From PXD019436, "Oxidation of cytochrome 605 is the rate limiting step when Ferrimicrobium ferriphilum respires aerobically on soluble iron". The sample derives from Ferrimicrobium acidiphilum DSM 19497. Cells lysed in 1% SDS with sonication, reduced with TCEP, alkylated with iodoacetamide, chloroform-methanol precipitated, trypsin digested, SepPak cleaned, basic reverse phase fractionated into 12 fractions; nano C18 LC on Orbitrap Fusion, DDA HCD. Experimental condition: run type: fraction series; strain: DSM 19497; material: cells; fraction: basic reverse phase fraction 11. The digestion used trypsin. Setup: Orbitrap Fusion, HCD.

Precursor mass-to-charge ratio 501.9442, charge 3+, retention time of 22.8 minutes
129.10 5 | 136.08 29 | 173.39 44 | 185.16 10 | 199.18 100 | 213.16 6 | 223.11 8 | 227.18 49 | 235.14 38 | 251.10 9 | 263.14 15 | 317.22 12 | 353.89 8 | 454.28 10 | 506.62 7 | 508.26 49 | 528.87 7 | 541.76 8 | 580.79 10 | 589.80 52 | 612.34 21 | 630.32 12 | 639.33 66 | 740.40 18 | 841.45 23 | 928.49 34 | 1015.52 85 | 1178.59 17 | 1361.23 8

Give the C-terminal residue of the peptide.
K, lysine.

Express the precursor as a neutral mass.
It comes to 1502.811 Da, via (m/z − 1.00728) × 3.

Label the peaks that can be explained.
317.22: y3 +GLK
454.28: y4 +H
612.34: y6 +SA
740.40: y7 +Q
841.45: y8 +T
928.49: y9 +S
1015.52: y10 +S
508.26: y10²⁺
1178.59: y11 +Y
589.80: y11²⁺
639.33: y12²⁺ +V
227.18: b2 +LI
129.10: y1-H2O
580.79: y11-H2O²⁺
630.32: y12-H2O²⁺
199.18: a2
185.16: IV-CO internal
213.16: IV internal
223.11: YS-CO internal
235.14: VY-CO internal
251.10: YS internal
263.14: VY internal
136.08: Imm-Y

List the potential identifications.
  LIVYSSTQSAHGLK (99%)

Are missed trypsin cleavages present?
There are none.